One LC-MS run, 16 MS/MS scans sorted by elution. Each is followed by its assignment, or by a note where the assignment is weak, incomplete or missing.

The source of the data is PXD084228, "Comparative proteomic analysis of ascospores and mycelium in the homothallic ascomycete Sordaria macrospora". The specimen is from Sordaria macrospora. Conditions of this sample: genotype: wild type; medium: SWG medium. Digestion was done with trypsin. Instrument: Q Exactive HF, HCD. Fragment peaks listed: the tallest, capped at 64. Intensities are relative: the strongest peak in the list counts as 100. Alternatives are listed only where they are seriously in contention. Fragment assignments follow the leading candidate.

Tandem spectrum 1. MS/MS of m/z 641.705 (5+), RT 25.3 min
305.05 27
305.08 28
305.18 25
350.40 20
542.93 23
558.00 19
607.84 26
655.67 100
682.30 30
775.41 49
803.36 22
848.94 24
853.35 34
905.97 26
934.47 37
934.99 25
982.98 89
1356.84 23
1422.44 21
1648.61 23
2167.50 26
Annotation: 655.67 y18+++ | 775.41 y14++ | 934.47 y17++ | 853.35 b10 | 905.97 y16++ | 305.18 y3 | 848.94 y15++
ID: GGQASHGSGNASNNPGNFANRPHEEVQAIASK selected as M+1
Conf.: toss-up, 50%
Other contenders: anything else - toss-up, 50%
Precursor neutral mass: 3203.489 Da (M+1 peak)

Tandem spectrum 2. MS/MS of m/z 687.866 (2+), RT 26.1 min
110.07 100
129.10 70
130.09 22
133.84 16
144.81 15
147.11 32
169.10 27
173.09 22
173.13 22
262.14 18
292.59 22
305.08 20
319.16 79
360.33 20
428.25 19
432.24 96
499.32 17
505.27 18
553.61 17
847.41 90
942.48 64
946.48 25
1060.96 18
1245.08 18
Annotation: 432.24 y4 | 847.41 y8 | 319.16 y3 | 129.10 y1-H2O | 942.48 b9 | 147.11 y1 | 169.10 b2-NH3 | 946.48 y9 | 130.09 y1-NH3 | 428.25 b4 | 262.14 y2
ID: KGELVSNVDIGDK selected as M+1
Conf.: near certain, 99%
Molecular formula: C58H100N16O22
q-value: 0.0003
Organism: Sordaria macrospora
Precursor neutral mass: 1373.717 Da (M+1 peak)

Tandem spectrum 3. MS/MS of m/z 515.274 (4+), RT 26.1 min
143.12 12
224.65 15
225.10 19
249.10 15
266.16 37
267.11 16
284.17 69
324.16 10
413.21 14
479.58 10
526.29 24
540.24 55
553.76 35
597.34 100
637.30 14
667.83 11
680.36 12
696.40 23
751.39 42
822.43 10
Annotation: 597.34 y5 | 284.17 y2 | 540.24 b5 | 266.16 y2-H2O | 553.76 b10++ | 526.29 y4 | 696.40 y6 | 225.10 int(SH) | 267.11 int(EH) | 249.10 int(EH-H2O) | 637.30 b6 | 413.21 y3 | 680.36 int(PPKEDL) | 324.16 b3
ID: VSHSEPPKEDLAAVALEHK selected as M+1
Conf.: near certain, 99%
Molecular formula: C90H145N25O30
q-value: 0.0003
Organism: Sordaria macrospora
Precursor neutral mass: 2057.067 Da (M+1 peak)

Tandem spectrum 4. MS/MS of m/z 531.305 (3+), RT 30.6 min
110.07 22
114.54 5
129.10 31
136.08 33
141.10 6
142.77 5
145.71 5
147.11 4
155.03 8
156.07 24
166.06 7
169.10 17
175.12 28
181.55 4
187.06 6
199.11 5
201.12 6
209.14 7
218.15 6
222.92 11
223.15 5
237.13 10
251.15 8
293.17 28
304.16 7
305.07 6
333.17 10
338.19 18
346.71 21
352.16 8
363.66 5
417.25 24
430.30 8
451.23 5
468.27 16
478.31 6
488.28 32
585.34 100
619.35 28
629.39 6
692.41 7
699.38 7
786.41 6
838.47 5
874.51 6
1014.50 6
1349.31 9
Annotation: 585.34 y5 | 488.28 y4 | 293.17 y5++ | 175.12 y1 | 417.25 y3 | 110.07 imm. H | 346.71 b6++ | 338.19 b6-NH3++ | 169.10 int(PA) | 237.13 int(VH) | 352.16 int(HVD) | 692.41 b6 | 304.16 y2 | 209.14 int(VH-CO) | 699.38 y6 | 478.31 b4 | 141.10 int(PA-CO) | 786.41 y7 | 201.12 int(LS) | 874.51 b8-H2O | 451.23 int(VHVD)
ID: KIVHVDLSNPALER selected as M+1
Conf.: near certain, 99%
Molecular formula: C70H119N21O21
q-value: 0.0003
Organism: Sordaria macrospora
Precursor neutral mass: 1590.893 Da (M+1 peak)

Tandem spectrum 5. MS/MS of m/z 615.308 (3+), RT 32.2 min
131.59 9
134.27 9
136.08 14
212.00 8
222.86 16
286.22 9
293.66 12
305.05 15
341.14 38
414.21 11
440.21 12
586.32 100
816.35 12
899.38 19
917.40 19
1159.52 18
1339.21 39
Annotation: 586.32 y5 | 341.14 int(PEN) | 917.40 b7 | 899.38 b7-H2O | 1159.52 b9 | 136.08 imm. Y | 816.35 b6 | 440.21 int(VPEN) | 293.66 y5++ | 414.21 b3
ID: YIHSE[+57.0215]ETLEVPENVK
Conf.: long shot, 15%
Other contenders: YIHSEE[+57.0215]TLEVPENVK - long shot, 15%; YIH[+57.0215]SEETLEVPENVK - long shot, 5%; anything else - likely, 65%
Localization is not certain.
Precursor neutral mass: 1842.902 Da

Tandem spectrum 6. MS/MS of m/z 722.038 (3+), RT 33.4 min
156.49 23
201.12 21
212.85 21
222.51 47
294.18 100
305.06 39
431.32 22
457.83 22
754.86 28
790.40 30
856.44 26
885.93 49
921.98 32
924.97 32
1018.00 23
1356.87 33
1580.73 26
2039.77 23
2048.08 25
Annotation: 294.18 y2 | 885.93 b17++ | 924.97 y17++ | 790.40 y14++ | 754.86 y13++ | 856.44 b9 | 1018.00 y19++
ID: KGEGVIASNLSANRDEEVFK selected as M+1
Conf.: very likely, 90%
Molecular formula: C92H151N27O33
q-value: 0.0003
Organism: Sordaria macrospora
Precursor neutral mass: 2163.092 Da (M+1 peak)

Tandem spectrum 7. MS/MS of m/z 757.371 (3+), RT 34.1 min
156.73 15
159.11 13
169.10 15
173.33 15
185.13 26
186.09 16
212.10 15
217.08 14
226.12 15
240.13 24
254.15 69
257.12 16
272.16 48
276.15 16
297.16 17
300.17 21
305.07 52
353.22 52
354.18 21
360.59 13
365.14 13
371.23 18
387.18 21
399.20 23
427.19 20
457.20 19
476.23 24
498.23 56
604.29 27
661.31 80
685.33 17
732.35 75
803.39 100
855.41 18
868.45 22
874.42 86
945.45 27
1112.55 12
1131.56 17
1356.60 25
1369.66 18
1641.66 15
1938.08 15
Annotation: none made
ID: no peptide assigned
Precursor neutral mass: 2269.091 Da

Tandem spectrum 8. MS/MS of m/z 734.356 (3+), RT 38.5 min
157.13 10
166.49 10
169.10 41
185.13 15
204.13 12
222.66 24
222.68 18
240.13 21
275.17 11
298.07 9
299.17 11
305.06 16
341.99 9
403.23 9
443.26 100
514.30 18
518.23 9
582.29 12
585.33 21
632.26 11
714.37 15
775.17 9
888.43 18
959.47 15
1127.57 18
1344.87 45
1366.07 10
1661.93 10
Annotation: 888.43 b7 | 185.13 b2 | 959.47 b8 | 275.17 y2 | 157.13 a2
ID: IAIWPC[+57.0215]FAM[+15.9949]THAYLAYQK selected as M+1
Conf.: long shot, 35%
Other contenders: anything else - likely, 65%
Precursor neutral mass: 2200.046 Da (M+1 peak)

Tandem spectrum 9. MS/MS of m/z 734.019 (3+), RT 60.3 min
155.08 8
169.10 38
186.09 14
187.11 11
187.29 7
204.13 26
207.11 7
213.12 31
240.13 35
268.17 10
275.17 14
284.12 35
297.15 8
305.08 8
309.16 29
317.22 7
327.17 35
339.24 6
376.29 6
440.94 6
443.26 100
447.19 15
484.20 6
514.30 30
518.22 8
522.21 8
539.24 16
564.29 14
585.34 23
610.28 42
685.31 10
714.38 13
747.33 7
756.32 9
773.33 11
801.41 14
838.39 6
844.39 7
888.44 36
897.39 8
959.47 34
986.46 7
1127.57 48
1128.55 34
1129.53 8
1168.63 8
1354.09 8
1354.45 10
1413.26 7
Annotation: 443.26 y5 | 1127.57 y13 | 610.28 b6 | 169.10 int(AP) | 888.44 y10 | 327.17 b3 | 284.12 int(PDA) | 240.13 int(AAP) | 959.47 y11 | 213.12 b2 | 514.30 y6 | 309.16 b3-H2O | 204.13 y2 | 585.34 y7 | 539.24 b5 | 447.19 int(PDAY) | 801.41 y9 | 275.17 y3 | 186.09 int(AN) | 564.29 y13++ | 714.38 y8 | 773.33 b7 | 187.11 y2-NH3 | 756.32 b7-NH3 | 522.21 b5-NH3 | 518.22 int(PDAYA) | 297.15 int(PAAG) | 844.39 b8
ID: [+27.9949]-IANPDAYASAAPAASSEAAPAAGK
Conf.: very likely, 90%
Molecular formula: C94H146N26O35
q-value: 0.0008
Organism: Sordaria macrospora
Precursor neutral mass: 2199.035 Da

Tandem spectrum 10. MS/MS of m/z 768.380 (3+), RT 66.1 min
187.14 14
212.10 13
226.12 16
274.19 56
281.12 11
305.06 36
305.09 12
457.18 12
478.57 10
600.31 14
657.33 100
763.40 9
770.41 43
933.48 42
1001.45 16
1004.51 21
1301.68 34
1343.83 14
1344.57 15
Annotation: 657.33 y6 | 274.19 y2 | 770.41 y7 | 933.48 y8 | 1301.68 y12 | 1004.51 y9 | 1001.45 b10 | 226.12 int(GAP) | 600.31 y5 | 212.10 int(PN)
ID: VC[+57.0215]GAPAPNSFPTVAYIGPNDVR selected as M+1
Conf.: very likely, 90%
Molecular formula: C102H156N28O31S
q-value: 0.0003
Organism: Sordaria macrospora
Precursor neutral mass: 2302.118 Da (M+1 peak)

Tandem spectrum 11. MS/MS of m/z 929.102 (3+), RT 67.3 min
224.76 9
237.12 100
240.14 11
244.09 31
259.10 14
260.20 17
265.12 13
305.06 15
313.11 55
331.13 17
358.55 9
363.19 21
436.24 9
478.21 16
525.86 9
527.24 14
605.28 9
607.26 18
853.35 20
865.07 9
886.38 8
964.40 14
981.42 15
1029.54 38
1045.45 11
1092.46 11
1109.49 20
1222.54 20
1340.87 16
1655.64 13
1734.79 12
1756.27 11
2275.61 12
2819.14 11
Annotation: 313.11 b3-H2O | 244.09 b2 | 363.19 y3 | 853.35 y7 | 1109.49 y9 | 1222.54 y10 | 607.26 y5 | 331.13 b3 | 478.21 y4 | 981.42 y8 | 527.24 b5-H2O | 964.40 y8-NH3 | 1092.46 y9-NH3
ID: DQSITIASGSGLSESEIQQM[+15.9949]VEDSEK selected as M+1
Conf.: very likely, 90%
Molecular formula: C112H186N30O50S
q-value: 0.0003
Organism: Sordaria macrospora
Precursor neutral mass: 2784.284 Da (M+1 peak)

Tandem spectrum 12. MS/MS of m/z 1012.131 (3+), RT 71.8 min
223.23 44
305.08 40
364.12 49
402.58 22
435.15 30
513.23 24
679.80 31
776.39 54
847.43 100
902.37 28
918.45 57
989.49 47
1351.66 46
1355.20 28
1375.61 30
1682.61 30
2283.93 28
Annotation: 847.43 y10 | 918.45 y11 | 776.39 y9 | 364.12 b3 | 989.49 y12 | 435.15 b4
ID: DTM[+15.9949]APIGEAGAAADAAASAADEAAAASQGTAGAGK selected as M+1
Conf.: toss-up, 60%
Other contenders: anything else - toss-up, 40%
Precursor neutral mass: 3033.371 Da (M+1 peak)

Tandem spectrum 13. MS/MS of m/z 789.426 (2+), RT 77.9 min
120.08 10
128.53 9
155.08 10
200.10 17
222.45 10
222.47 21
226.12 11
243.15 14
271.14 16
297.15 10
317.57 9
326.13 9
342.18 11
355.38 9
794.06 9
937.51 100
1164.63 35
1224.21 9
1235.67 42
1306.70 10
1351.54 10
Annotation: 937.51 y7 | 1235.67 y10 | 1164.63 y9 | 200.10 b3 | 271.14 b4 | 243.15 a4 | 342.18 b5 | 1306.70 y11 | 120.08 imm. F
ID: AGAAAANIPLYEFLR selected as M+1
Conf.: very likely, 90%
Molecular formula: C73H113N19O20
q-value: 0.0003
Organism: Sordaria macrospora
Precursor neutral mass: 1576.837 Da (M+1 peak)

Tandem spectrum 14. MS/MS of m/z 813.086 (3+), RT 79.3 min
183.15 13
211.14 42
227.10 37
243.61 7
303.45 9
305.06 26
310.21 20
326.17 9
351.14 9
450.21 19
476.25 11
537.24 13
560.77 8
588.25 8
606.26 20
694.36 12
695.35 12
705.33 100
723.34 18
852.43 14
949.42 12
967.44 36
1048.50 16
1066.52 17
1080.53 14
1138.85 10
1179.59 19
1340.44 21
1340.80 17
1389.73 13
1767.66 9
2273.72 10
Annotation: 705.33 b7-H2O | 211.14 int(PL) | 227.10 int(PE) | 967.44 y10 | 310.21 int(VPL) | 606.26 b6-H2O | 1179.59 y12 | 450.21 b4 | 723.34 b7 | 1048.50 b10 | 1080.53 y11 | 852.43 y9 | 1389.73 y14 | 537.24 b5 | 183.15 int(PL-CO) | 694.36 y7 | 949.42 b9 | 476.25 y5 | 351.14 b3 | 326.17 int(VPE)
ID: [+27.9949]-GHQVSSVPEVPLVIDSAAFSGANK
Conf.: very likely, 85%
Other contenders: anything else - long shot, 15%
Molecular formula: C107H169N29O36
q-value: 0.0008
Organism: Sordaria macrospora
Precursor neutral mass: 2436.236 Da

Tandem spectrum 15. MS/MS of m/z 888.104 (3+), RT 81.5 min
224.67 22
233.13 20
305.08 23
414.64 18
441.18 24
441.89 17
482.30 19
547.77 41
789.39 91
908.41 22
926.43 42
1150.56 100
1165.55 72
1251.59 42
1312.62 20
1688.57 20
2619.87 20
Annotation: none made
ID: unidentified
Precursor neutral mass: 2661.290 Da

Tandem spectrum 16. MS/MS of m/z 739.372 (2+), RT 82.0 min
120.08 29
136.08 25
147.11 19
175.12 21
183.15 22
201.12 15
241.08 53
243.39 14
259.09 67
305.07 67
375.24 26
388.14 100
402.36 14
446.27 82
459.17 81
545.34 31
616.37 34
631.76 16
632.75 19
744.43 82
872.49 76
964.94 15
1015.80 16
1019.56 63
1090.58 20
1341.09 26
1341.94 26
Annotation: 388.14 b3 | 744.43 y7 | 446.27 y4 | 459.17 b4 | 872.49 y8 | 259.09 b2 | 1019.56 y9 | 241.08 b2-H2O | 616.37 y6 | 545.34 y5 | 120.08 imm. F | 375.24 y3 | 175.12 y1 | 1090.58 y10 | 201.12 int(SL)
ID: [+27.9949]-TEEAFQQAVASLR
Conf.: very likely, 90%
Molecular formula: C63H100N18O23
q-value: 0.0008
Organism: Sordaria macrospora
Precursor neutral mass: 1476.729 Da